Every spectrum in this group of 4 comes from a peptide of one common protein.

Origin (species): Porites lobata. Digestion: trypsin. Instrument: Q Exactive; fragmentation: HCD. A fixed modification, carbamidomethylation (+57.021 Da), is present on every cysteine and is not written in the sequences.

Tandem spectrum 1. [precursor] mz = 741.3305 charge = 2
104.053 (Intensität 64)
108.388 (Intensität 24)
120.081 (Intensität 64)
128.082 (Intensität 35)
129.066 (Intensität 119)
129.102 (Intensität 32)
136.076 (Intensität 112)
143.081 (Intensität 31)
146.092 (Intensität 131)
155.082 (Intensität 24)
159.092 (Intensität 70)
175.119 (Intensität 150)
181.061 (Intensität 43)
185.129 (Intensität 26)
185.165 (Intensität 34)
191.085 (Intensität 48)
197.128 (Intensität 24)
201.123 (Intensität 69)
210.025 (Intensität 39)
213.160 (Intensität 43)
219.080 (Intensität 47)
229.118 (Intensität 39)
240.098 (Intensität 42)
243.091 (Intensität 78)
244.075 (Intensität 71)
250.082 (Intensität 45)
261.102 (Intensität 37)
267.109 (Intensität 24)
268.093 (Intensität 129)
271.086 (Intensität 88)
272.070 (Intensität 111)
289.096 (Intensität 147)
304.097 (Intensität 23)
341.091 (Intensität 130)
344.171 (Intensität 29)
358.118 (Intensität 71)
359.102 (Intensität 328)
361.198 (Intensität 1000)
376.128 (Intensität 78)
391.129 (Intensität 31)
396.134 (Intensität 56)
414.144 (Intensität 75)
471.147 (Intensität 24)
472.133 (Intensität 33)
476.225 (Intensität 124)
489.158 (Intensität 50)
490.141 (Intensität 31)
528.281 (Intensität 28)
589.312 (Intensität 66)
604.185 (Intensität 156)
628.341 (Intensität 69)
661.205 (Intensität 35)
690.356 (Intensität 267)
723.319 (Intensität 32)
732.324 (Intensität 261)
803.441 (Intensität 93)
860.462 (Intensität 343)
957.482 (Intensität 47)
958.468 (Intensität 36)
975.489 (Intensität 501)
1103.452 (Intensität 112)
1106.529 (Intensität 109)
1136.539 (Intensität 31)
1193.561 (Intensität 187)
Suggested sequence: QCSMN[Deamidated]GITLDWR (99%)
Peak assignments: {"y1": 175.119, "y2": 361.198, "y3": 476.225, "y4": 589.312, "y5": 690.356, "y6": 803.441, "y7": 860.462, "y8": 975.489, "y9": 1106.529, "y10": 1193.561, "b2": 289.096, "b3": 376.128, "y2-NH3": 344.171, "y8-H2O": 957.482, "y8-NH3": 958.468, "b2-H2O": 271.086, "b2-NH3": 272.070, "b3-H2O": 358.118, "b3-NH3": 359.102, "b4-H2O": 489.158, "b4-NH3": 490.141, "b5-H2O": 604.185, "b6-H2O": 661.205, "b10-H2O": 1103.452, "a2": 261.102, "precursor-H2O++": 732.324, "internal SM-CO": 191.085, "internal LD-CO": 201.123, "internal SM": 219.080, "internal LD": 229.118, "internal MN[Deamidated]G": 304.097, "internal SMN[Deamidated]G": 391.129, "imm. M": 104.053, "imm. W": 159.092}

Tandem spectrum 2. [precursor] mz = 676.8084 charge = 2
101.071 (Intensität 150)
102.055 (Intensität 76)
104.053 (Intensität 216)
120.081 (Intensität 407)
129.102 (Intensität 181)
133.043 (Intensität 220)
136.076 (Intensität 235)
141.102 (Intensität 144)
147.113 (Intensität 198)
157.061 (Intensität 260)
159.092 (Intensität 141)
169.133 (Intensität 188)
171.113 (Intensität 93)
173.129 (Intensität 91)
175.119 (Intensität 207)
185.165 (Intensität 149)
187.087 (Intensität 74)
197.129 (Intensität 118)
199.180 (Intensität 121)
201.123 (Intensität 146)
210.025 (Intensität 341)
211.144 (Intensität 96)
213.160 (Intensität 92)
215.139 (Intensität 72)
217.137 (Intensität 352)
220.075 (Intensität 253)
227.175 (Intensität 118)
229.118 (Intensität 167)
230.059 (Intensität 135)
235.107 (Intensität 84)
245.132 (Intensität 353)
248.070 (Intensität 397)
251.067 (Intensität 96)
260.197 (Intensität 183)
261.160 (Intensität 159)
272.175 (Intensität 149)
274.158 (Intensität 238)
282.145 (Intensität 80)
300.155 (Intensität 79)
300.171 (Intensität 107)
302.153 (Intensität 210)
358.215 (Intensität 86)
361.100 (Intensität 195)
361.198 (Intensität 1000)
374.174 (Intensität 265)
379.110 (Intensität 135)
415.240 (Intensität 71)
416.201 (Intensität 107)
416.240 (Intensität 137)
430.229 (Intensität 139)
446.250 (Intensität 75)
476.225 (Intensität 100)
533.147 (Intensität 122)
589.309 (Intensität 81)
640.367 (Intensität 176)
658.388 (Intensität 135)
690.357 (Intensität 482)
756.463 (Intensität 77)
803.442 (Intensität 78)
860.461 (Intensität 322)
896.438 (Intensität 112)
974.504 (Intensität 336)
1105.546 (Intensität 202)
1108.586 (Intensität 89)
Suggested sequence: CSMNGITLDWR (99%)
Peak assignments: {"y1": 175.119, "y2": 361.198, "y3": 476.225, "y4": 589.309, "y5": 690.357, "y6": 803.442, "y7": 860.461, "y8": 974.504, "y9": 1105.546, "b2": 248.070, "b3": 379.110, "b2-H2O": 230.059, "b3-H2O": 361.100, "b5-NH3": 533.147, "a1": 133.043, "a2": 220.075, "imm. M": 104.053, "imm. W": 159.092}

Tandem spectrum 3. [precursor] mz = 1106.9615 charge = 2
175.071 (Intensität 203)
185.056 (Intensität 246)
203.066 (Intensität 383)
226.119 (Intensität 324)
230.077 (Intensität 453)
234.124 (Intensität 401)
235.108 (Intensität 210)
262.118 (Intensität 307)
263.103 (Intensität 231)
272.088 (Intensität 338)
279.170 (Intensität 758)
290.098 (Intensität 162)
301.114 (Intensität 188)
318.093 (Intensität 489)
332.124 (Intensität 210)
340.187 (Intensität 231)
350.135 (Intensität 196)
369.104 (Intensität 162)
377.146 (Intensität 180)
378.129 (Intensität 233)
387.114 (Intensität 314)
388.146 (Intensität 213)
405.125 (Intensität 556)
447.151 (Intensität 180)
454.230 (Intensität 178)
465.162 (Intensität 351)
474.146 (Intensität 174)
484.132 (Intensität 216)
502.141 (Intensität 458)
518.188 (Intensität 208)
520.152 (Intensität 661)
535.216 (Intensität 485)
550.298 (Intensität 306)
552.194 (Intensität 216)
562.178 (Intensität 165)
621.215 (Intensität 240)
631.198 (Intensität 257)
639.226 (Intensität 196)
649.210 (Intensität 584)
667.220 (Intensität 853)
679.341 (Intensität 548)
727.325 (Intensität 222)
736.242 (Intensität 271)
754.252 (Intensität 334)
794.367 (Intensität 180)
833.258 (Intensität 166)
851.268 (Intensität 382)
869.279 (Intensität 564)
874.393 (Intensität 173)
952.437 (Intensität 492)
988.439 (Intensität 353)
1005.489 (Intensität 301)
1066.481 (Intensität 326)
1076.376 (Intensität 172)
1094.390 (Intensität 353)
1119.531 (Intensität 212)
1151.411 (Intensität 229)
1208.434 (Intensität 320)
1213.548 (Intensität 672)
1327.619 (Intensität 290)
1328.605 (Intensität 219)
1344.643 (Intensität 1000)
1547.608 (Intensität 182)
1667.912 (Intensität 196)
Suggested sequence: DSSDDFSDPQGGPLESADNFL (99%)
Peak assignments: {"y2": 279.170, "y9": 1005.489, "y11": 1119.531, "y13": 1344.643, "b2": 203.066, "b3": 290.098, "b4": 405.125, "b5": 520.152, "b6": 667.220, "b7": 754.252, "b8": 869.279, "b10": 1094.390, "b11": 1151.411, "b12": 1208.434, "b15": 1547.608, "y13-NH3": 1327.619, "b2-H2O": 185.056, "b3-H2O": 272.088, "b4-H2O": 387.114, "b5-H2O": 502.141, "b6-H2O": 649.210, "b7-H2O": 736.242, "b8-H2O": 851.268, "b10-H2O": 1076.376, "a2": 175.071, "a6": 639.226, "internal PQ": 226.119, "internal DN": 230.077, "internal NF-CO": 234.124, "internal FS": 235.108, "internal NF": 262.118, "internal DF": 263.103, "internal ADN": 301.114, "internal SDD": 318.093, "internal DFS-H2O": 332.124, "internal PLE": 340.187, "internal DFS": 350.135, "internal DNF": 377.146, "internal DDF": 378.129, "internal SADN": 388.146, "internal SDDF": 465.162, "internal PQGGPL": 550.298}

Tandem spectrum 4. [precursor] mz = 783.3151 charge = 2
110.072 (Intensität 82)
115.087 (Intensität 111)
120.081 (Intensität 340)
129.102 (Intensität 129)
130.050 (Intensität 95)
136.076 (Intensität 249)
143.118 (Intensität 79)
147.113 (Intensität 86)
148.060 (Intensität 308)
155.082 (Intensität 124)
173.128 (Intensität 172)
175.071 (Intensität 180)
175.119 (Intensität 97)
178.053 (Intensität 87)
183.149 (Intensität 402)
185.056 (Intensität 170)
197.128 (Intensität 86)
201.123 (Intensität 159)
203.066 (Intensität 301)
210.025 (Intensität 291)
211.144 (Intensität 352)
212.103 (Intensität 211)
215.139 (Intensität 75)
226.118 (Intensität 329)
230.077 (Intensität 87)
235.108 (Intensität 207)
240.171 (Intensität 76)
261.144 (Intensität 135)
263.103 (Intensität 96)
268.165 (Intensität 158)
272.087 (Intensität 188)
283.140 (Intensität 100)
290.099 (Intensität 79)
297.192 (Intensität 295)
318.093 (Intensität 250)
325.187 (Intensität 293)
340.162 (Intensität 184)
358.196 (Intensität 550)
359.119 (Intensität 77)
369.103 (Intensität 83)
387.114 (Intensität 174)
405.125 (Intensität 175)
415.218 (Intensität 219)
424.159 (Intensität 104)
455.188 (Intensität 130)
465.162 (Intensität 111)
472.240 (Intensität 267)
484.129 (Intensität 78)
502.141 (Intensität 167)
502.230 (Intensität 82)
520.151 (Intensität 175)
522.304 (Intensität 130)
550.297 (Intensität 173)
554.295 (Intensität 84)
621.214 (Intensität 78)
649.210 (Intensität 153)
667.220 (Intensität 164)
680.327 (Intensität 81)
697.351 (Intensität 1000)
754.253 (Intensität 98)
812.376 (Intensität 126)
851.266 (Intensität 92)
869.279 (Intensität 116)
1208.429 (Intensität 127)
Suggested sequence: DSSDDFSDPQGGPLE (99%)
Peak assignments: {"y1": 148.060, "y2": 261.144, "y3": 358.196, "y4": 415.218, "y5": 472.240, "y7": 697.351, "y8": 812.376, "b2": 203.066, "b3": 290.099, "b4": 405.125, "b5": 520.151, "b6": 667.220, "b7": 754.253, "b8": 869.279, "b12": 1208.429, "y1-H2O": 130.050, "y7-NH3": 680.327, "b2-H2O": 185.056, "b3-H2O": 272.087, "b4-H2O": 387.114, "b5-H2O": 502.141, "b6-H2O": 649.210, "b8-H2O": 851.266, "a2": 175.071, "internal GP": 155.082, "internal PL-CO": 183.149, "internal PL": 211.144, "internal GGP": 212.103, "internal PQ": 226.118, "internal FS": 235.108, "internal DF": 263.103, "internal GPL": 268.165, "internal PQG": 283.140, "internal SDD": 318.093, "internal GGPL": 325.187, "internal PQGG": 340.162, "internal SDDF": 465.162, "internal PQGGPL": 550.297, "imm. F": 120.081}

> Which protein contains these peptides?
Uncharacterized protein (PLOB_00033580, A0ABN8NZN7).